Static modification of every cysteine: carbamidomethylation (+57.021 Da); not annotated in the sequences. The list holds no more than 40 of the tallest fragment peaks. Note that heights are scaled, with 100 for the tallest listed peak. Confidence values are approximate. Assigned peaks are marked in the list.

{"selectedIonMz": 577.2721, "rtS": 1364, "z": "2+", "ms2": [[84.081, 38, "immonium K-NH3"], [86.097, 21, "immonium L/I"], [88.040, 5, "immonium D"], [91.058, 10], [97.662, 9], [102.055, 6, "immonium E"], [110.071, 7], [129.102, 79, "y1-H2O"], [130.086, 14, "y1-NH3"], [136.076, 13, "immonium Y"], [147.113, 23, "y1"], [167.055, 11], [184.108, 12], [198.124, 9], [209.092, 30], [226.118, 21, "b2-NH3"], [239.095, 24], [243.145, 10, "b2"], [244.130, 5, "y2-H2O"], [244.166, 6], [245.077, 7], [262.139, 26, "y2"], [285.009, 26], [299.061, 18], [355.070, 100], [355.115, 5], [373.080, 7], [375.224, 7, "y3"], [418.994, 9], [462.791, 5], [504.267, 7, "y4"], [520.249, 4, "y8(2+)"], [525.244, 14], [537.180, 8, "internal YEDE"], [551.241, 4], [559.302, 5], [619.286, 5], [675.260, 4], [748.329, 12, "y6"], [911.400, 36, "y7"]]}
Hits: {"NKYEDEIN(deam)K": "99%"}
Mods: deamidation on N8
Elemental formula: C49H76N12O20
Error: -0.2 ppm
Matched intensity: 51%
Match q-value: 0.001
Order not shown by the fragments: E4-D5

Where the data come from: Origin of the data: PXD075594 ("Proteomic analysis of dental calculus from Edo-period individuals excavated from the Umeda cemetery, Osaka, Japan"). Experimental condition: organism: Homo sapiens; material: dental calculus (archaeological). The peptides result from digestion with trypsin. Instrument = Q Exactive Plus; fragmentation = HCD.